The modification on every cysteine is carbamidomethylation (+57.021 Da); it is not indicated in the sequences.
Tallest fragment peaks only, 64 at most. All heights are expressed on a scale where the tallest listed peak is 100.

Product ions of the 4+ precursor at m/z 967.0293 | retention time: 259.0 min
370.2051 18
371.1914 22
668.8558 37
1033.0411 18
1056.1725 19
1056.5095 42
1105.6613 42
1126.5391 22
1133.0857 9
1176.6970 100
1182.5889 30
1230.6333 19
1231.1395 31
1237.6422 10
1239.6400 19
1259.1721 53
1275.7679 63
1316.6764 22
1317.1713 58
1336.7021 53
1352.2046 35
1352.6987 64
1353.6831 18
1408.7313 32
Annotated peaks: 1230.6333 -> y(22)++ | 1259.1721 -> y(23)++ +G | 1316.6764 -> y(24)++ +D | 1352.2046 -> y(25)++ +A | 1408.7313 -> y(26)++ +L | 370.2051 -> b(4) | 1231.1395 -> y(22)++ 13C | 1317.1713 -> y(24)++ 13C | 1352.6987 -> y(25)++ 13C
Candidate sequences:
* NAALPILAATLLADGPVTVGNLPHLHDITTMIELFGR - 0.60
* something else - 0.40

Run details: The biological source of the sample is Pseudomonas putida KT2440. Conditions of this sample: strain: PaW85 (KT2440 isogenic); material: whole cells; genotype: rluA deletion; medium: M9 glucose + casamino acids; time: mid-log phase. Enzyme used for proteolysis: trypsin. These spectra were measured on LTQ Orbitrap XL.